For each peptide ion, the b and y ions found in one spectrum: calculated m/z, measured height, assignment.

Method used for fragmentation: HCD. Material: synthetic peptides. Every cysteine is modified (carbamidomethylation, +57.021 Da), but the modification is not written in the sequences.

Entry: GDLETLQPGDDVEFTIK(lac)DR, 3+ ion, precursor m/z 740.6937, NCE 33
173.056 <7> = b2
175.119 <59> = y1
286.140 <32> = b3
415.182 <16> = b4
490.262 <59> = y3
516.230 <19> = b5
603.346 <45> = y4
629.314 <14> = b6
704.394 <83> = y5
732.354 <39> = y12^2
757.373 <18> = b7
851.462 <93> = y6
980.505 <100> = y7
1024.513 <54> = y17^2
1079.573 <31> = y8
1366.649 <15> = y11
1463.701 <19> = y12

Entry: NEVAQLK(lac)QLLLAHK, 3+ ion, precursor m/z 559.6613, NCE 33
147.113 <39> = y1
244.093 <100> = b2
284.172 <61> = y2
343.161 <33> = b3
355.209 <51> = y3
414.198 <9> = b4
468.293 <54> = y4
511.821 <18> = y8^2
568.364 <26> = y9^2
581.377 <61> = y5
632.393 <16> = y10^2
655.341 <13> = b6
667.911 <38> = y11^2
694.461 <51> = y6
717.446 <9> = y12^2
822.520 <63> = y7
1022.636 <69> = y8
1135.720 <51> = y9

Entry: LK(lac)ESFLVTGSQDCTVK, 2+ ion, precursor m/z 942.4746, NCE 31
147.113 <13> = y1
246.181 <8> = y2
314.207 <100> = b2
347.229 <14> = y3
443.250 <42> = b3
447.703 <1> = y8^2
524.290 <2> = b9^2
530.282 <20> = b4
622.286 <1> = y5
677.350 <9> = b5
750.345 <1> = y6
785.875 <7> = y14^2
790.435 <9> = b6
885.933 <1> = y15^2
889.503 <6> = b7
894.399 <15> = y8
990.551 <3> = b8
1134.604 <2> = b10
1354.667 <1> = y12
1570.742 <1> = y14

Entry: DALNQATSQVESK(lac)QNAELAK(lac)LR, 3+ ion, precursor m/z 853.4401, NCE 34
175.119 <95> = y1
187.071 <27> = b2
288.203 <42> = y2
300.155 <27> = b3
414.198 <15> = b4
488.319 <49> = y3
542.257 <19> = b5
559.356 <64> = y4
613.294 <15> = b6
672.440 <70> = y5
714.342 <9> = b7
801.483 <78> = y6
872.520 <66> = y7
973.513 <7> = y16^2
986.563 <100> = y8
1028.501 <14> = b10
1114.621 <61> = y9
1314.738 <15> = y10
1401.770 <27> = y11
1530.812 <19> = y12